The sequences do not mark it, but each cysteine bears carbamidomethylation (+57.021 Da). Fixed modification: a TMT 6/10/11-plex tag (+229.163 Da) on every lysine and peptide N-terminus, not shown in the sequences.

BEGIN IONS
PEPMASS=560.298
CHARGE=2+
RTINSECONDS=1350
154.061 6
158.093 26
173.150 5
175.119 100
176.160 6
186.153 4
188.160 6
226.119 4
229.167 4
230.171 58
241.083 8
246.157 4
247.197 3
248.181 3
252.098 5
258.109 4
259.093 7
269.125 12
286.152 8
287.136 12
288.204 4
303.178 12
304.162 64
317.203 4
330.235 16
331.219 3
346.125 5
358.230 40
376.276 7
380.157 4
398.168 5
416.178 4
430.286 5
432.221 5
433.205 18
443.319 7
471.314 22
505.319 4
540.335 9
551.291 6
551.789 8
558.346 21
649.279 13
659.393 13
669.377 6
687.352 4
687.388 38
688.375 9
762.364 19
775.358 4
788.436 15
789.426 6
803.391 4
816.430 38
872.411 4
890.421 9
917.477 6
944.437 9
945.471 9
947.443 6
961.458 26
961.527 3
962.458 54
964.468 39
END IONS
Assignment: QLSEEER
Confidence in the match: 99%
Mods: only the fixed ones | Theoretical neutral mass: 1118.5771 Da | Matched intensity: 67% | Backbone bonds with an ion: 6 of 6 | Order not fixed by the main ion series: none
Ion assignments: 158.09 y1-NH3; 175.12 y1; 230.17 intact tag; 241.08 EE-H2O internal; 259.09 EE internal; 286.15 y2-H2O; 287.14 y2-NH3; 304.16 y2; 330.24 a1; 346.13 SEE internal; 358.23 b1; 416.18 y3-NH3; 433.21 y3; 443.32 a2; 471.31 b2; 540.34 b3-H2O; 551.29 precursor-H2O^2+; 551.79 precursor-NH3^2+; 558.35 b3; 649.28 y5; 659.39 a4; 669.38 b4-H2O; 687.39 b4; 762.36 y6; 788.44 a5; 816.43 b5; 917.48 a6; 945.47 b6

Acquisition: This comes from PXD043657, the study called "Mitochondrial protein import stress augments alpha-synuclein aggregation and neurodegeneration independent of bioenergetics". Sample species: Mus musculus. Conditions of this sample: material: spinal cord, Triton X-100 insoluble fraction; extract: 0.5% Triton X-100 insoluble fraction. The digestion used trypsin. The data come from Orbitrap Fusion Lumos.